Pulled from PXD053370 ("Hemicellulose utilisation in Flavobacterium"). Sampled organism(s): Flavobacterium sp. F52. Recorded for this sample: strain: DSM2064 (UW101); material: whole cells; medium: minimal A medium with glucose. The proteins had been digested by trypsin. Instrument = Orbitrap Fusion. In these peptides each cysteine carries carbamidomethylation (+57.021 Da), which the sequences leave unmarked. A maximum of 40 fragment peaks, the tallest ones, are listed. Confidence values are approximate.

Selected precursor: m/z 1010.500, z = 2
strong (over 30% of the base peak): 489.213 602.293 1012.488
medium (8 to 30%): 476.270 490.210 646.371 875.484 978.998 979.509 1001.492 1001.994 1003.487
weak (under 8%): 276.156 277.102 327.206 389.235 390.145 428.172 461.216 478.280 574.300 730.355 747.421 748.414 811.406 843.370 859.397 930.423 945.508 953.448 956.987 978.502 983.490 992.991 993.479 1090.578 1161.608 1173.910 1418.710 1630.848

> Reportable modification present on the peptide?
Yes, it carries oxidation on M1.

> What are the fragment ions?
* 276.16 = y2 +EK
* 389.24 = y3 +L
* 476.27 = y4 +S
* 646.37 = y6 +GL
* 747.42 = y7 +T
* 875.48 = y8 +Q
* 1090.58 = y10 +SQ
* 1161.61 = y11 +A
* 1418.71 = y13 +QE
* 1630.85 = y15 +VI
* 390.15 = b3 +M[+15.9949]QN
* 489.21 = b4 +V
* 602.29 = b5 +I
* 730.36 = b6 +Q
* 859.40 = b7 +E
* 930.42 = b8 +A
* 461.22 = a4
* 574.30 = a5
* 978.50 = precursor-64(2+)
* 1001.49 = precursor-18(2+)
* 1001.99 = precursor-17(2+)
* 979.00 = precursor-64(2+) M+1

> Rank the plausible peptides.
M[+15.9949]QNVIQEASQQTGLSLEK
Probability correct: 0.99

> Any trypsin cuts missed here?
Count: 0.

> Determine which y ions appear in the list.
y2, y3, y4, y6, y7, y8, y10, y11, y13 and y15.